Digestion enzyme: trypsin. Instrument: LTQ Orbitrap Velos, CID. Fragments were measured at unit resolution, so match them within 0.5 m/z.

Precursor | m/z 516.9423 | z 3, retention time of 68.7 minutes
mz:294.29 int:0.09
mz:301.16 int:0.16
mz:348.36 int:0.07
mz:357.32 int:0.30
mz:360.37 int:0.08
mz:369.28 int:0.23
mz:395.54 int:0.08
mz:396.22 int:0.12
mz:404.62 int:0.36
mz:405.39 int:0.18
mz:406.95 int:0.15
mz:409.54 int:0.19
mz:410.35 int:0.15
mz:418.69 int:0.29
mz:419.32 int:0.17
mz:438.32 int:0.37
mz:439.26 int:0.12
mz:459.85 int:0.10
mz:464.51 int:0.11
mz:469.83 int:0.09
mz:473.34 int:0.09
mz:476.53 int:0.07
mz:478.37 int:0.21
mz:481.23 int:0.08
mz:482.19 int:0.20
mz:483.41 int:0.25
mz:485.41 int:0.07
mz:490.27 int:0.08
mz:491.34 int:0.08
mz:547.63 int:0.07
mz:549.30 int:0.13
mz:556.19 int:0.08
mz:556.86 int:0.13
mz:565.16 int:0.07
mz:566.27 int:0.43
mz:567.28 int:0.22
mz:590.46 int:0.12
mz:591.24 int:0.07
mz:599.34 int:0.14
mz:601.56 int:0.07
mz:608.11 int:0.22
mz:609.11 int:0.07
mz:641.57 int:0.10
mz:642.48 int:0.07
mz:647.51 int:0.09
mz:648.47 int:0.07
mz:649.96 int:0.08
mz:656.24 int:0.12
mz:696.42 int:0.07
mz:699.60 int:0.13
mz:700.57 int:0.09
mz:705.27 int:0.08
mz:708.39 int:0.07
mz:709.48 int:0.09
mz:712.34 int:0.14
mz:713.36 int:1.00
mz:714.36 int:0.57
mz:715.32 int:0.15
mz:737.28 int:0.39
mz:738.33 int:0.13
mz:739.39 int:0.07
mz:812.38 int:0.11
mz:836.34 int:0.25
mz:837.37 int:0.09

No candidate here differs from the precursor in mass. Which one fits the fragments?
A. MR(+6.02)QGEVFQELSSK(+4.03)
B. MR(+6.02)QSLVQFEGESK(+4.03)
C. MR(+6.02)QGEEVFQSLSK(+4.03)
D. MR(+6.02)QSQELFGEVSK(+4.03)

Answer C: MR(+6.02)QGEEVFQSLSK(+4.03).

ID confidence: confident
Explained peaks: 438.32 = y4, 566.27 = y5 +Q, 713.36 = y6 +F, 357.32 = y6^2+, 812.38 = y7 +V, 406.95 = y7^2+, 709.48 = y12^2+, 737.28 = b6, 369.28 = b6^2+, 836.34 = b7 +V, 418.69 = b7^2+, 556.19 = b9^2+ +FQ, 656.24 = b11^2+ +SL, 549.30 = y5-17, 439.26 = y4 iso1, 714.36 = y6 iso1, 738.33 = b6 iso1, 837.37 = b7 iso1